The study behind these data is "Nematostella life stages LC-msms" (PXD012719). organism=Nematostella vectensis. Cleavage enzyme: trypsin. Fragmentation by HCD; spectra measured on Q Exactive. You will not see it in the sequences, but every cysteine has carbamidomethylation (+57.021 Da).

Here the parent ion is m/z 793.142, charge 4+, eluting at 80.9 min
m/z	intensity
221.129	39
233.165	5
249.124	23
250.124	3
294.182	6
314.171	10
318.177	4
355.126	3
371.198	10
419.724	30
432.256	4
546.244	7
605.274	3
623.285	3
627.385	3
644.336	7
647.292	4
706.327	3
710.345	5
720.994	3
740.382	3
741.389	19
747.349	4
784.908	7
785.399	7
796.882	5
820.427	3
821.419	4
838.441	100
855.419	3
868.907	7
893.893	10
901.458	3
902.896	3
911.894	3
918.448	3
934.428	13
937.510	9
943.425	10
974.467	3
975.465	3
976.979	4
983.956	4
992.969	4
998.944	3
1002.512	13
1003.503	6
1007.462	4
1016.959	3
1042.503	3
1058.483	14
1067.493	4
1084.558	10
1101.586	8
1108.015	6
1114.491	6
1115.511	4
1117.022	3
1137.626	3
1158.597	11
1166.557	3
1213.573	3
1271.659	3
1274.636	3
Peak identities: 221.129: a2, 249.124: b2, 294.182: internal VPP, 371.198: y6++, 419.724: y7++, 432.256: y3, 605.274: b6-H2O, 623.285: b6, 644.336: y5, 741.389: y6, 820.427: y7-H2O, 821.419: y7-NH3, 838.441: y7, 902.896: b16-H2O++, 911.894: b16++, 937.510: y8, 1016.959: b18++, 1058.483: b19-H2O++, 1067.493: b19++, 1084.558: y19++, 1108.015: b20-H2O++, 1117.022: b20++, 1137.626: y10, 1166.557: b21++
Peptide candidates:
  TFMGSVSEYCIHHATTPITVVPPPDREK (very likely)
Molecular formula: C140H217N37O43S2 | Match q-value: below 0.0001